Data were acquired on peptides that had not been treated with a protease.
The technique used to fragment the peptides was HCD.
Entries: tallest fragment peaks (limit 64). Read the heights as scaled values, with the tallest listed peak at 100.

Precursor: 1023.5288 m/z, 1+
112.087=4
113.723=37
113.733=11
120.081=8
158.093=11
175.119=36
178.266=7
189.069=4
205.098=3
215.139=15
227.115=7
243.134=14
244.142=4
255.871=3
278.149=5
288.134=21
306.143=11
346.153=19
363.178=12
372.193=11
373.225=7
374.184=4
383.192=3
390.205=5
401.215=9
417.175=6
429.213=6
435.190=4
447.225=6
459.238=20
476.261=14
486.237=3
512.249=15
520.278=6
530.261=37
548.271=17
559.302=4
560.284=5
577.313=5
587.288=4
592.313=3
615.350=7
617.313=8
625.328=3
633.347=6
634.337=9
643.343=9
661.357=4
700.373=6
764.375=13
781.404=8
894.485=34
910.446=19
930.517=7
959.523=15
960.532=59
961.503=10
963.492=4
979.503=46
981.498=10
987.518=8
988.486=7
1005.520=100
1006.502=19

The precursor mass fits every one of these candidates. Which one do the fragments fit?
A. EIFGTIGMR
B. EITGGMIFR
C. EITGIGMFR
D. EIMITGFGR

Result: A, EIFGTIGMR. b and y ions with a match: 12 for A, 4 for B, 4 for C and 4 for D.

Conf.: 99%
Fragment annotation: 175.119 = y1; 363.178 = y3; 476.261 = y4; 577.313 = y5; 634.337 = y6; 781.404 = y7; 894.485 = y8; 243.134 = b2; 390.205 = b3; 447.225 = b4; 548.271 = b5; 661.357 = b6; 459.238 = y4-NH3; 559.302 = y5-H2O; 560.284 = y5-NH3; 617.313 = y6-NH3; 764.375 = y7-NH3; 429.213 = b4-H2O; 530.261 = b5-H2O; 643.343 = b6-H2O; 700.373 = b7-H2O; 215.139 = a2; 520.278 = a5; 1005.520 = p-H2O; 1006.502 = p-NH3; 189.069 = int. GM; 205.098 = int. FG; 288.134 = int. FGT-H2O; 306.143 = int. FGT; 112.087 = immonium R-NH3; 120.081 = immonium F